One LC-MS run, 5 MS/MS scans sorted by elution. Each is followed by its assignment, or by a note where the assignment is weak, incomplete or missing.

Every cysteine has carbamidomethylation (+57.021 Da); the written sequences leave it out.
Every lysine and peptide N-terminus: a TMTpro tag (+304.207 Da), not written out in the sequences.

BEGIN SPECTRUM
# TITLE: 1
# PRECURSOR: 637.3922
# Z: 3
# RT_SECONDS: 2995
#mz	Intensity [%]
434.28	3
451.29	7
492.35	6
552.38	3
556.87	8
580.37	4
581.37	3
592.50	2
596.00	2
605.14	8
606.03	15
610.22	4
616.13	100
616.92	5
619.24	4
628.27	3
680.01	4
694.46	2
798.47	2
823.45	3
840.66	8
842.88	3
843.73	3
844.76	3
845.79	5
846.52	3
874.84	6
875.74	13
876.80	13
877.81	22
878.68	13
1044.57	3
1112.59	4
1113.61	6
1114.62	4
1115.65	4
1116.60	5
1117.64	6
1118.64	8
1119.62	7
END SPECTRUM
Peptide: KFVEVM(+15.99)TK
Match confidence: 0.90
Alternative assignments: none found
Fragment matches: {"b4²⁺": 556.87, "y1": 451.29, "b4": 1112.59, "b6²⁺": 680.01, "y2": 552.38, "y4": 798.47}

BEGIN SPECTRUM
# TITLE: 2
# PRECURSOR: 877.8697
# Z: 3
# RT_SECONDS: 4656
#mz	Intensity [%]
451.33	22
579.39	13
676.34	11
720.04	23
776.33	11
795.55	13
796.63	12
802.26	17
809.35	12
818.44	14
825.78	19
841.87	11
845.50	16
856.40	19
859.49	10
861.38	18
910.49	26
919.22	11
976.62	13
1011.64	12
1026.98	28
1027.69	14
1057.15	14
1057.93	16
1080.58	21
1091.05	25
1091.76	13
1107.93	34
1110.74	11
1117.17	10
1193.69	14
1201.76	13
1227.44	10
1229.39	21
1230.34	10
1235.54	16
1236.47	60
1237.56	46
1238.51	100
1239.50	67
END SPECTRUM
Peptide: IYVDDGLISLQVKQK
Match confidence: 0.99
Alternative assignments: none found
Fragment matches: {"y14²⁺": 1107.93, "b13²⁺": 1026.98, "b5": 910.49, "b14²⁺": 1091.05, "y7²⁺": 720.04, "y1": 451.33, "b7": 1080.58, "b8": 1193.69, "y12²⁺": 976.62, "y2": 579.39, "b4": 795.55, "y3": 1011.64, "y11²⁺": 919.22, "y4": 1110.74}

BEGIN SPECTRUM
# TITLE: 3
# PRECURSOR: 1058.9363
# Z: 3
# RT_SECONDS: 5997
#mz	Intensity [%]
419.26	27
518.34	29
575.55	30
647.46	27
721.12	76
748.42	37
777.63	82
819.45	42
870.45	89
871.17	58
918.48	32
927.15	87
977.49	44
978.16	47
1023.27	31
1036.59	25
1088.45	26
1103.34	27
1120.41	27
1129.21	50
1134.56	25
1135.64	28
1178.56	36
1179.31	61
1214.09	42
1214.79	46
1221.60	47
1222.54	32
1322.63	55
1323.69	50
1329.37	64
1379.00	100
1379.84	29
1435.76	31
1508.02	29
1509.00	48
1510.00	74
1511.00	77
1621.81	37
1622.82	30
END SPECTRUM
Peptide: VKLTVSGFLGELTSSEVATEVPFR
Match confidence: 0.99
Alternative assignments: none found
Fragment matches: {"b21²⁺": 1379.00, "b11²⁺": 870.45, "b12²⁺": 927.15, "b9²⁺": 777.63, "b8²⁺": 721.12, "b20²⁺": 1329.37, "y12": 1322.63, "y12 isotope": 1323.69, "b16²⁺": 1129.21, "y11": 1221.60, "b13²⁺": 977.49, "y7": 819.45, "b18²⁺": 1214.09, "y15": 1621.81, "y6": 748.42, "b17²⁺": 1178.56, "y11 isotope": 1222.54, "y8": 918.48, "y13": 1435.76, "b5²⁺": 575.55, "y15 isotope": 1622.82, "y4": 518.34, "y3": 419.26, "b16-H2O²⁺": 1120.41, "b7²⁺ or y5": 647.46, "y10": 1134.56}

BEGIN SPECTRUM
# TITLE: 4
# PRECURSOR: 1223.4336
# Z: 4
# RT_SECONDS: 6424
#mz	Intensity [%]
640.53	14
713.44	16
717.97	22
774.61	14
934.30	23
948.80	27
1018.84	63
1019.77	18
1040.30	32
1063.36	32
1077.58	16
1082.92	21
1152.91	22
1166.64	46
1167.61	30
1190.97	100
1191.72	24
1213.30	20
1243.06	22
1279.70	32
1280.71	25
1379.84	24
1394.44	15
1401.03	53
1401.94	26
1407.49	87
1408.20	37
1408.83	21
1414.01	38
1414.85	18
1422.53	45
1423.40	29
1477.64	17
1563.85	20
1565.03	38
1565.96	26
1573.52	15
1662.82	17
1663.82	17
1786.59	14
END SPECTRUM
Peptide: DGNASGTTLLEALDCILPPTRPTDKPLRLPLQDVYK
Match confidence: 0.60
Alternative assignments: none found
Fragment matches: {"b24²⁺": 1407.49, "y7": 1166.64, "y8": 1279.70, "y7 isotope": 1167.61, "y8 isotope": 1280.71, "b25³⁺": 1082.92, "b14": 1662.82, "b14 isotope": 1663.82, "y3": 713.44, "y8²⁺": 640.53, "b13²⁺": 774.61}

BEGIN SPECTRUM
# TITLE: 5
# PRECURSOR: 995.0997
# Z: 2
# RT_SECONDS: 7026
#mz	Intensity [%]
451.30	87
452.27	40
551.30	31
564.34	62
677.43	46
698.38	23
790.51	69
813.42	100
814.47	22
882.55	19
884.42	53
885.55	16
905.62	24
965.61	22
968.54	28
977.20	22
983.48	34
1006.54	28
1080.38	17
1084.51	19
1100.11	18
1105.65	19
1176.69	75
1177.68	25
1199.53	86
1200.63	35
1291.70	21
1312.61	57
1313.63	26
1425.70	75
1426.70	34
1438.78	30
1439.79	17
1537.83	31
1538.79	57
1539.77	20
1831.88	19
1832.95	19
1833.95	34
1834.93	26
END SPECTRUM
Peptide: FVFDAVTDIIIK
Match confidence: 0.99
Alternative assignments: none found
Fragment matches: {"b4": 813.42, "y1": 451.30, "b8": 1199.53, "b10": 1425.70, "y8": 1176.69, "y4": 790.51, "y2": 564.34, "b9": 1312.61, "b11": 1538.79, "b5": 884.42, "y3": 677.43, "b8 isotope": 1200.63, "b10 isotope": 1426.70, "b6": 983.48, "y11": 1537.83, "b2": 551.30, "y10": 1438.78, "y6": 1006.54, "b9 isotope": 1313.63, "y8 isotope": 1177.68, "y5": 905.62, "b3": 698.38, "b4 isotope": 814.47, "b6-H2O": 965.61, "y9": 1291.70, "b11 isotope": 1539.77, "b7": 1084.51, "y7": 1105.65, "y10 isotope": 1439.79, "b5 isotope": 885.55}

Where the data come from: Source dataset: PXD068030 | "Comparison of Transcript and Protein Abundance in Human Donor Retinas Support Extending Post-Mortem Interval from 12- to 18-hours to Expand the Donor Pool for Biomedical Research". Organism(s): Homo sapiens. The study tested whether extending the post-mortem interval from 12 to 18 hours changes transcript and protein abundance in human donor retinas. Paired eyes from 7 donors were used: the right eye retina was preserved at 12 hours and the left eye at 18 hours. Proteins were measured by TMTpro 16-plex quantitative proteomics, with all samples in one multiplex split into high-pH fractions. The sample: material: retina (macular punch inferior to fovea); mixed in multiplex: post-mortem interval 12 h and 18 h, 7 donors; fraction: high pH fraction 34% acetonitrile. The peptides result from digestion with trypsin. Fragment spectra were generated by CID and measured on Orbitrap Eclipse. Low-resolution MS/MS; allow 0.5 m/z on fragment masses.